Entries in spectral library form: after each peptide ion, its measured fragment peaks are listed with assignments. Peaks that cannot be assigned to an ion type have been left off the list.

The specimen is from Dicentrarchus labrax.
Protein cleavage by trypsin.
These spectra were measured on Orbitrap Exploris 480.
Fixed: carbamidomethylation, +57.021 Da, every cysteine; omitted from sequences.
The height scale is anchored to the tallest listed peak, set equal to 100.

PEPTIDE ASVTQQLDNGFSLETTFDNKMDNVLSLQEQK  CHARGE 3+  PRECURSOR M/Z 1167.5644
1387.660	100% y24++ isotope
240.134	74% b3-H2O
732.391	72% y6
1443.703	49% y25++
359.192	47% b4
532.273	45% y4
845.473	45% y7
230.113	43% int(TQ)
1387.164	39% y24++
1170.574	38% y20++
341.185	36% b4-H2O
1058.581	34% y9
1499.215	31% y26-NH3++
1546.771	29% y13
1272.630	28% y22++
1329.650	28% y23++
258.145	28% b3
1304.646	27% y11
129.102	27% y1-H2O
645.360	23% y5
275.170	22% y2
201.123	22% int(VT)
1173.620	22% y10
469.243	21% b5-H2O
404.213	21% y3
1378.649	21% y24-NH3++
615.312	20% b6
257.125	20% int(QQ)
1507.715	20% y26++
487.253	19% b5
1070.514	19% y18++
386.208	19% y3-H2O
597.302	19% b6-H2O
1005.992	18% y17++
159.077	17% b2
1563.237	15% y27-NH3++
120.081	14% imm F
1662.804	14% y29-H2O++
242.150	14% int(QL)
598.293	14% b6-NH3
1127.062	14% y19++
Reliability: 0.99

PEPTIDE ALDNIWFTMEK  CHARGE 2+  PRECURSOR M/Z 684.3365
157.133	100% a2
841.391	83% y6
655.312	39% y5
185.128	37% b2
1183.544	33% y9
508.244	33% y4
343.161	20% int(LDN)
230.077	19% int(DN)
407.196	18% y3
414.196	18% b4
954.474	18% y7
1068.518	13% y8
300.155	13% b3
276.156	11% y2
147.113	11% y1
397.170	11% b4-NH3
527.282	11% b5
129.102	10% y1-H2O
159.092	9% imm W
435.202	9% int(WFT)
258.145	8% y2-H2O
499.287	7% a5
1166.526	7% y9-NH3
229.118	7% int(LD)
120.080	7% imm F
130.086	6% y1-NH3
202.083	6% int(DN-CO)
200.140	5% int(NI-CO)
417.193	5% int(WFT-H2O)
823.382	4% y6-H2O
637.303	4% y5-H2O
228.135	4% int(NI)
334.155	3% int(WF)
386.202	3% a4
490.235	3% y4-H2O
306.160	3% int(WF-CO)
Reliability: 0.99

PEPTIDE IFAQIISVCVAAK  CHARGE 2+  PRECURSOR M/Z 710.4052
847.471	100% y8
233.165	89% a2
261.160	82% b2
734.388	65% y7
960.556	57% y9
120.081	57% imm F
200.103	40% int(AQ)
1159.651	40% y11
460.257	31% b4
347.174	28% int(FAQ)
548.286	26% y5
1088.615	21% y10
332.197	17% b3
647.356	16% y6
129.102	16% y1-H2O
147.113	15% y1
289.188	14% y3
1071.584	11% y10-NH3
573.342	11% b5
535.807	9% y10-H2O++
219.113	9% int(FA)
218.150	8% y2
388.256	8% y4
130.087	8% y1-NH3
214.155	8% int(QI-CO)
242.150	7% int(QI)
545.346	7% a5
133.043	6% imm C(cam)
446.206	6% int(SVCV)
331.144	5% int(CVA)
1306.721	5% y12
191.118	5% int(FA-CO)
199.181	5% int(II-CO)
260.106	4% int(VC)
227.176	4% int(II)
426.270	4% int(AQII)
402.183	4% int(CVAA)
Reliability: 0.99

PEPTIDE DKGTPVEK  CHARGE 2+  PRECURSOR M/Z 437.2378
129.103	100% y1-H2O
630.348	67% y6
472.278	31% y4
147.113	27% y1
226.119	24% b2-H2O
379.725	20% y7++
130.087	16% y1-NH3
258.146	16% y2-H2O
276.156	15% y2
428.233	14% p-H2O++
612.338	13% y6-H2O
326.172	10% int(PVE)
371.213	10% y7-NH3++
244.131	8% b2
573.325	7% y5
227.103	6% b2-NH3
402.201	6% b4
169.135	6% int(PV-CO)
197.130	5% int(PV)
384.191	4% b4-H2O
727.371	4% b7
709.354	4% b7-H2O
499.254	4% b5
598.326	4% b6
580.306	3% b6-H2O
301.152	3% b3
355.201	3% int(GTPV)
Reliability: 0.99

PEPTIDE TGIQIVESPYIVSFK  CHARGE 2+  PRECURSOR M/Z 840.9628
1168.624	100% y10
400.219	64% b4
1069.556	59% y9
1281.707	43% y11
242.150	43% int(IQ)
940.515	42% y8
272.160	40% b3
853.483	37% y7
381.213	32% y3
480.282	27% y4
513.304	24% b5
214.155	23% int(IQ-CO)
129.102	22% y1-H2O
120.081	20% imm F
147.113	18% y1
136.076	17% imm Y
299.172	12% int(GIQ)
485.310	12% a5
159.075	12% b2
382.211	12% b4-H2O
383.191	12% b4-NH3
696.383	11% y12-H2O++
1409.779	11% y12
374.207	10% int(PYI)
560.307	10% int(PYIVS)
593.371	10% y5
1051.541	10% y9-H2O
473.276	9% int(PYIV)
294.183	8% y2
1392.737	8% y12-NH3
229.117	8% int(VE)
143.118	7% int(GI-CO)
261.122	7% int(PY)
130.086	6% y1-NH3
171.113	6% int(GI)
496.281	6% b5-NH3
461.238	6% int(SPYI)
Reliability: 0.99

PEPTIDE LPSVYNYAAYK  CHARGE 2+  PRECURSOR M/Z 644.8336
1078.518	100% y9
129.102	79% y1-H2O
892.419	76% y7
136.076	75% imm Y
588.291	68% y10++
183.149	59% a2
147.113	47% y1
211.144	38% b2
991.490	38% y8
729.358	30% y6
381.213	30% y3
1175.576	27% y10
130.086	25% y1-NH3
310.176	22% y2
Reliability: 0.99